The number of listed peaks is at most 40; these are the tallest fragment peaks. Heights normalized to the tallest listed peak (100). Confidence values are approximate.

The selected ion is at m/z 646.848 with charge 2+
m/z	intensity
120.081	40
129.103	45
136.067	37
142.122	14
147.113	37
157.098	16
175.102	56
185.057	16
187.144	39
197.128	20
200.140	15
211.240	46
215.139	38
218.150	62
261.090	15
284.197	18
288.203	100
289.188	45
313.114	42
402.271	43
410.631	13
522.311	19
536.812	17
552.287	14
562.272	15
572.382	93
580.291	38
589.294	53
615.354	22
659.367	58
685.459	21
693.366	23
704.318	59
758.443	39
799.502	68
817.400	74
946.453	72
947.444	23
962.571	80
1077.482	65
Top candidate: DSQYNLGILAAK
Match probability: 0.99
Competing matches: -
Modified residues: none; Theoretical neutral mass: 1291.6772 Da; Intensity explained: 36%; Bond coverage: 8 of 11; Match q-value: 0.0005; From protein: Peptidoglycan-binding protein (BruAb2_0410, Q578U5); Residues: 758-769; Species: Brucella abortus; Measured neutral mass: 1291.681 Da
Marked peaks: y1 147.113, y2 218.150, y3 289.188, y4 402.271, y6 572.382, y7 685.459, y8 799.502, y9 962.571, y1-H2O 129.103, y2-H2O 200.140, b2-H2O 185.057, b3-H2O 313.114, internal LGI 284.197

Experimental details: Source species: Brucella abortus. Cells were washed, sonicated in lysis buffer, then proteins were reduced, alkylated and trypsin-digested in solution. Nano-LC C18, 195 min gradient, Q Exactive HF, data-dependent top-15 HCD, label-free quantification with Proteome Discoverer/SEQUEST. Conditions of this sample: strain: 104-M; material: cells. Digest: trypsin.